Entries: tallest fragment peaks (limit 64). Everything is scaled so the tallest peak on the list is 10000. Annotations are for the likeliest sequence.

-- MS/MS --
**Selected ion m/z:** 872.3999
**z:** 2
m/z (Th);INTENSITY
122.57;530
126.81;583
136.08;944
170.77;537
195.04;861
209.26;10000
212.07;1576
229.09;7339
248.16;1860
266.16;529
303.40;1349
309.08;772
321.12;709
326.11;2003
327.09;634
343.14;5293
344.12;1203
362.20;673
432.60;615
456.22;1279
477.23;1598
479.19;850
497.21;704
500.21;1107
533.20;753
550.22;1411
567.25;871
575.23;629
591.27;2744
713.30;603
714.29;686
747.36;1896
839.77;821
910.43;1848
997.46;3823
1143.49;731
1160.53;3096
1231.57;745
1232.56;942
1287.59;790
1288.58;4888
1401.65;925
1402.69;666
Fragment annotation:
* 248.16 = y2 +TK
* 362.20 = y3 +N
* 477.23 = y4 +N[+0.9840]
* 591.27 = y5 +N
* 910.43 = y8 +YGV
* 1160.53 = y10 +YS
* 1231.57 = y11 +A
* 1288.58 = y12 +G
* 1401.65 = y13 +L
* 229.09 = b2 +NN
* 343.14 = b3 +N
* 456.22 = b4 +L
* 1143.49 = y10-NH3
* 212.07 = b2-NH3
* 326.11 = b3-NH3
* 567.25 = b6-NH3
* 344.12 = internal NN[+0.9840]N
* 136.08 = imm. Y
* 1232.56 = y11 iso1
Proposed peptide: NNNLGAYSYGVNN[+0.9840]NTK (confidence 75%) / NNNLGAYSYGVNNN[+0.9840]TK (confidence 15%)
Precursor neutral mass: 1742.785 Da

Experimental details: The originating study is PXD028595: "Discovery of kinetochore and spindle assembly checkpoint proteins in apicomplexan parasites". Derived from Plasmodium berghei anka. The study seeks kinetochore and spindle assembly checkpoint proteins in apicomplexan parasites, which lack most canonical kinetochore components. Tagged candidate proteins in Plasmodium berghei were immunoprecipitated and their interacting partners identified by LC-MS/MS, leading to nine new apicomplexan kinetochore proteins. Data acquired on Q Exactive HF.